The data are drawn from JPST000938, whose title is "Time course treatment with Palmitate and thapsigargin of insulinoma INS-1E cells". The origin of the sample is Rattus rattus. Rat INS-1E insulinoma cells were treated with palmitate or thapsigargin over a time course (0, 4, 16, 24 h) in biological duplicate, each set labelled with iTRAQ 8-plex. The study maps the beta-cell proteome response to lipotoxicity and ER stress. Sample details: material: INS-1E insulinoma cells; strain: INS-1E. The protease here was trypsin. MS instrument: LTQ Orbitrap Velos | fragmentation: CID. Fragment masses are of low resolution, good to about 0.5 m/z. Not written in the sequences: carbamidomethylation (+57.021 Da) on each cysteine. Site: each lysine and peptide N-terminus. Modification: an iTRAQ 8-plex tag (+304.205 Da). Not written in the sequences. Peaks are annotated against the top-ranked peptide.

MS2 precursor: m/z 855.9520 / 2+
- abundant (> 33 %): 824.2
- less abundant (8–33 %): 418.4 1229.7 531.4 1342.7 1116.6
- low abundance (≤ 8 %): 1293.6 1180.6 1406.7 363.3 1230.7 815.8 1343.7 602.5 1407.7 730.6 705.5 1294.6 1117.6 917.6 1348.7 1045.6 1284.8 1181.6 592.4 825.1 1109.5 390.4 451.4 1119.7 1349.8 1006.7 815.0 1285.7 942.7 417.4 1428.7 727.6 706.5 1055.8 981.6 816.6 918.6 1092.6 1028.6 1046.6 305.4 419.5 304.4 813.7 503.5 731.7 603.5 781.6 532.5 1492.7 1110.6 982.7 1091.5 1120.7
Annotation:
363.3,y3
390.4,a1
418.4,b1
419.5,b1 M+1
531.4,b2
532.5,b2 M+1
592.4,y5
602.5,b3
603.5,b3 M+1
705.5,y6
706.5,y6 M+1
730.6,b4
731.7,b4 M+1
1006.7,b6
1109.5,y9
1110.6,y9 M+1
1119.7,b7
1120.7,b7 M+1
1180.6,y10
1181.6,y10 M+1
1293.6,y11
1294.6,y11 M+1
1348.7,b9
1349.8,b9 M+1
Peptide: LLAQM(+15.99)EINDSTR, probability 99%
Modified residues: oxidation on M5 | Calculated monoisotopic mass: 1709.8925 Da | Precursor mass error: -1.8 ppm | Cleavages seen: 7 of 11 | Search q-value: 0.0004